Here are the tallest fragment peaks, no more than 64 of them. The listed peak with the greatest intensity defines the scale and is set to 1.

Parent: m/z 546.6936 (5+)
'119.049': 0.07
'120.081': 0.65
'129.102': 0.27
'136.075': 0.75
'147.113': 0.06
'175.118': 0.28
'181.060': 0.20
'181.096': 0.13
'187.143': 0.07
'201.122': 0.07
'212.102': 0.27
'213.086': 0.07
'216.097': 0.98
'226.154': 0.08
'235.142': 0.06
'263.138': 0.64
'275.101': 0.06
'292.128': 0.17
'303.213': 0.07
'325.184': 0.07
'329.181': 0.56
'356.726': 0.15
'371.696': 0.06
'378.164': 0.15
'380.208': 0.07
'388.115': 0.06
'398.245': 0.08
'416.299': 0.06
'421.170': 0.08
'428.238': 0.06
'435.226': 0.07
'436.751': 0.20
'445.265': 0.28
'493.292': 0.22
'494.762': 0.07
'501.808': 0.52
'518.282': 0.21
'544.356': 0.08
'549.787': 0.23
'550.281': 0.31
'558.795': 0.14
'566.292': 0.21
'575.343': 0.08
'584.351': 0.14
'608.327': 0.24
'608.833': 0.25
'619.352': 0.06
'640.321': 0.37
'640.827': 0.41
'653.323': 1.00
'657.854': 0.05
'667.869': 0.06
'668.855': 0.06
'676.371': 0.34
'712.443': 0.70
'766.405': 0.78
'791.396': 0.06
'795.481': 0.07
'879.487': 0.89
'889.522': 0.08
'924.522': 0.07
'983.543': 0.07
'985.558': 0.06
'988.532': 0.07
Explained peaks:
  147.113 y1
  303.213 y2
  416.299 y3
  544.356 y4
  712.443 y6
  356.726 y6^2
  988.532 y8
  494.762 y8^2
  558.795 y9^2
  640.321 y10^2
  226.154 b2
  889.522 b8
  445.265 b8^2
  501.808 b9^2
  575.343 b10^2
  676.371 b12^2
  129.102 y1-18
  795.481 y7-64
  924.522 y8-64
  549.787 y9-18^2
  550.281 y9-17^2
  608.327 y10-64^2
  380.208 b7-17^2
  436.751 b8-17^2
  493.292 b9-17^2
  325.184 internal-PNL
  378.164 internal-DVY
  421.170 internal-YQE
  120.081 Imm-F
  136.075 Imm-Y
  608.833 y10-64^2+i
  640.827 y10^2+i
Putative peptide: KPKPNPNLLFSDVYQEM[Oxidation]PAQLRK (confidence 99%)
Elemental formula: C123H197N33O35S | Precursor mass error: -2.0 ppm | Share of listed intensity explained: 48% | Cleavages seen: 13 of 22 | Protein: 2-oxoisovalerate dehydrogenase subunit alpha, mitochondrial (BCKDHA, P12694) | Position in protein: 400-422 | Protein's organism: Homo sapiens | Measured neutral mass: 2728.432 Da

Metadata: Biological source: Homo sapiens. Cleaved with trypsin. Fragment ions were generated by HCD.